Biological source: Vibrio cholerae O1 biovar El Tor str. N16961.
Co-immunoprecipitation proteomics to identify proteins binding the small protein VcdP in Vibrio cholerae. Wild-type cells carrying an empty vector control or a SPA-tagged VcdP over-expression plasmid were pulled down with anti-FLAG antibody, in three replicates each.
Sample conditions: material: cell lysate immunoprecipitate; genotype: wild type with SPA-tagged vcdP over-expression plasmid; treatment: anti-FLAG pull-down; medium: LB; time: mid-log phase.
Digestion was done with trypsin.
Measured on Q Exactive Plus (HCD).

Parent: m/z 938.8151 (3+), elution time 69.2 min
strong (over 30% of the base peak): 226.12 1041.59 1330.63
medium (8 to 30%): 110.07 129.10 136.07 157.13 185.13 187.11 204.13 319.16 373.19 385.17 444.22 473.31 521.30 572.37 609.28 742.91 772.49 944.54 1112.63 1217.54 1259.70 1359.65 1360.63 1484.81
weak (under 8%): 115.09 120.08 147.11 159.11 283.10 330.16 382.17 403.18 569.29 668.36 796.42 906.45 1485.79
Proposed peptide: ALEQEQM(+15.99)KQDLPQFAPGDTVVVQVK
Match confidence: strong, 90%
Mods: oxidation on M7
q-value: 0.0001
Source protein: Large ribosomal subunit protein bL19 (rplS, Q9KUF7)
Protein positions: 7-31
Species: Vibrio cholerae
Order taken from the database: A1-L2, E3-D10, P12-Q13, G17-D18, T19-V20, V22-V24
Peaks accounted for: 120.08: imm. F; 129.10: y1-H2O; 147.11: y1; 157.13: a2; 185.13: b2; 226.12: int PQ; 373.19: int PQF; 444.22: int PQFA; 473.31: y4; 521.30: y10^2; 569.29: int PGDTVV; 572.37: y5; 609.28: b10^2; 742.91: y14^2; 772.49: y7; 944.54: y9; 1041.59: y10; 1112.63: y11; 1217.54: b10; 1259.70: y12; 1330.63: b11; 1484.81: y14